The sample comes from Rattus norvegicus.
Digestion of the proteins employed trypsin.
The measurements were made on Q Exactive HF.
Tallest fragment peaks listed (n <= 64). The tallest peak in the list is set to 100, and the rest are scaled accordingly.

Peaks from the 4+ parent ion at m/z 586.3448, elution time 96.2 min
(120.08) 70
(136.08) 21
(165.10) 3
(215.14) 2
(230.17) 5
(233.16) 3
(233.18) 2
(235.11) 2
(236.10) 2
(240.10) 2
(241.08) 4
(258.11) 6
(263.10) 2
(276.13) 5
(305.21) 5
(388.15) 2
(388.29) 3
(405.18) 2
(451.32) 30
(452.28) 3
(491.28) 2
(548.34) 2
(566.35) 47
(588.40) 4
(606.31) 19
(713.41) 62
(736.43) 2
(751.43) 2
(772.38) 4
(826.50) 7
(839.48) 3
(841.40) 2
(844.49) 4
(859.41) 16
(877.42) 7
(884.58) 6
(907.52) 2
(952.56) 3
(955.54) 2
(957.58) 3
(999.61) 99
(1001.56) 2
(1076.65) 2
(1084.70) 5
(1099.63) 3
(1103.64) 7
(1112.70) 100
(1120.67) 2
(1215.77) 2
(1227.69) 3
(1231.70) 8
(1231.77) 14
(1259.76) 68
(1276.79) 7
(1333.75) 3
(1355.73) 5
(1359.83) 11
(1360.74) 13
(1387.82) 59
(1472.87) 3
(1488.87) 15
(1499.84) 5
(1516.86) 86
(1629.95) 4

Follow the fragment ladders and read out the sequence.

For precursor m/z 586.3448 and charge 4+: neutral mass 2341.350 Da.

From the C-terminus, the y series, with water plus one proton (19.018) as its origin:
y1 451.32: +432.30 = K(+304.21)
y2 566.35: +115.03 = D
y3 713.41: +147.06 = F
y4 826.50: +113.09 = L/I
y5 955.54: +129.04 = E
Interval from the last y ion to the full peptide (MH+): 1386.82 = a gap, left open

b ladder (N-terminus first), start = proton (1.007):
b1 452.28: +451.27 = F with the terminal +304.21
b2 884.58: +432.30 = K(+304.21)
b3 999.61: +115.03 = D
b4 1112.70: +113.09 = L/I
b5 1259.76: +147.06 = F
b6 1387.82: +128.06 = Q
b7 1516.86: +129.04 = E
b8 1629.95: +113.09 = L/I
Last b ion to MH+ minus water: 694.40 = a gap, left open

The matched peptide is [+304.2071]-FK[+304.2071]DIFQEIFDK[+304.2071], calculated mass 2341.350 Da. The mass differences alone cannot distinguish L from I.

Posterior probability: 99%
Annotation:
b4: 1112.70
b3: 999.61
b7: 1516.86
imm. F: 120.08
b5: 1259.76
y3: 713.41
b6: 1387.82
y2: 566.35
y1: 451.32
a7: 1488.87
a5: 1231.77
a6: 1359.83
y4: 826.50
int(QE): 258.11
b2: 884.58
intact tag: 305.21
b7-NH3: 1499.84
int(FQ): 276.13
a4: 1084.70
b8: 1629.95
b1: 452.28
int(FD): 263.10
int(FD-CO): 235.11
y2-H2O: 548.34
y5: 955.54
int(QE-H2O): 240.10
int(FQE): 405.18